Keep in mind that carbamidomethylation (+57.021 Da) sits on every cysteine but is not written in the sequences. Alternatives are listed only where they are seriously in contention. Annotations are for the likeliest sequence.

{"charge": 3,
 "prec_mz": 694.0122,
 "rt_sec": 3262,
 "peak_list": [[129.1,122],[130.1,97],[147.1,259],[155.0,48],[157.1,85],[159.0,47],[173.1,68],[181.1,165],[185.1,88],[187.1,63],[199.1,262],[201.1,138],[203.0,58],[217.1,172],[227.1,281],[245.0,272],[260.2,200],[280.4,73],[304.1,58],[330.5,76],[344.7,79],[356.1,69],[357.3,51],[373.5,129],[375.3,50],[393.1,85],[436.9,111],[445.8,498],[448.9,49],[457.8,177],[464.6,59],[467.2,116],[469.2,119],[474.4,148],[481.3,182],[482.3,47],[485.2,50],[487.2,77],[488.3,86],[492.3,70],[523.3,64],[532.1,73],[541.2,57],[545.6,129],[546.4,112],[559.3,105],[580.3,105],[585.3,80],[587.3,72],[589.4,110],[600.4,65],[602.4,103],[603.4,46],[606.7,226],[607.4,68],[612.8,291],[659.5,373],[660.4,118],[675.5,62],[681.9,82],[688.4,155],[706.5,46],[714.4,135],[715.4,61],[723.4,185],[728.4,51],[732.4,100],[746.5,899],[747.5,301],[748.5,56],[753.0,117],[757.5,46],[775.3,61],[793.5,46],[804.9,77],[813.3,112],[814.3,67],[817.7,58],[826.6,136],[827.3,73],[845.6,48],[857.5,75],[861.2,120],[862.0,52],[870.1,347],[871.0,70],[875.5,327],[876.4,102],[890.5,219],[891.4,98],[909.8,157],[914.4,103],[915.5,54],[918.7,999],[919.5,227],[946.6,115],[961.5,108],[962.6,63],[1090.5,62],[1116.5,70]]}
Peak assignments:
  147.1 y1
  260.2 y2
  474.4 y4
  602.4 y5
  659.5 y6
  746.5 y7
  875.5 y8
  946.6 y9
  753.0 y14^2+
  826.6 y15^2+
  870.1 y16^2+
  918.7 y17^2+
  612.8 y17^3+
  732.4 b6
  129.1 y1-18
  585.3 y5-17
  857.5 y8-18
  227.1 b2-18
  714.4 b6-18
  813.3 b7-18
  914.4 b8-18
  1116.5 b10-18
  217.1 a2
  660.4 y6 isotope
  747.5 y7 isotope
  876.4 y8 isotope
Proposed peptides:
  EDPSFRVTSDAESGQTIIK (0.99)
Modifications: none; Molecular formula: C88H142N24O34; Matched intensity: 45%; Bonds covered: 13 of 18; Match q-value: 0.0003

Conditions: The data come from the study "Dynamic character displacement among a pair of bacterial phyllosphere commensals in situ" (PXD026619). Organisms in this study: Rhizobium sp. Leaf68 and Sphingomonas sp. Leaf257. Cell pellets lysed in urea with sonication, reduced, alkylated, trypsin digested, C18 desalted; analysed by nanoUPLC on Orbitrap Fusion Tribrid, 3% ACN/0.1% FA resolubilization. enzyme=trypsin. Instrument: Orbitrap Fusion, HCD. The fragment scans are low resolution (about ±0.5 m/z).